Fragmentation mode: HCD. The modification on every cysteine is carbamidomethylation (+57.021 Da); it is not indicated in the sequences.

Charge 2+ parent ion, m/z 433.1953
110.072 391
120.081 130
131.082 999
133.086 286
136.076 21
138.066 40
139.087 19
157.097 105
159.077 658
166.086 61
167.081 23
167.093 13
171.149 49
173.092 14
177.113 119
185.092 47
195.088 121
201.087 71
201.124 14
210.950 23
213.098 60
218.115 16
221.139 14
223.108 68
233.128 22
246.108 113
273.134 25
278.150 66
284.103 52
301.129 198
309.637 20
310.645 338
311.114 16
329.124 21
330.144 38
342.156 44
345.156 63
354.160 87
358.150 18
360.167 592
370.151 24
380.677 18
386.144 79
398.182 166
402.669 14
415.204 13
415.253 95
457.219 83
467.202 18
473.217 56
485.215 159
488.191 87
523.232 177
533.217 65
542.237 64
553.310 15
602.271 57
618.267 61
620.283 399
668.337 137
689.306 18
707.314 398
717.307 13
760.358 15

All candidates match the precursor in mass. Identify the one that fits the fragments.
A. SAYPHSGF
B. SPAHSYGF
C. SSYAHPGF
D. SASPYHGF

Chosen: D (SASPYHGF). b and y ion matches: 5 for A, 3 for B, 3 for C and 10 for D.

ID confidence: 99%
Matched peaks:
- 166.086: y1
- 223.108: y2
- 360.167: y3
- 523.232: y4
- 620.283: y5
- 310.645: y5²⁺
- 707.314: y6
- 354.160: y6²⁺
- 159.077: b2
- 246.108: b3
- 342.156: y3-H2O
- 689.306: y6-H2O
- 345.156: y6-H2O²⁺
- 380.677: y7-H2O²⁺
- 131.082: a2
- 218.115: a3
- 157.097: internal SP-CO
- 167.081: internal SP-H2O
- 167.093: internal HG-CO
- 185.092: internal SP
- 195.088: internal HG
- 273.134: internal YH-CO
- 301.129: internal YH
- 358.150: internal YHG
- 398.182: internal PYH
- 485.215: internal SPYH
- 110.072: H immonium
- 120.081: F immonium
- 136.076: Y immonium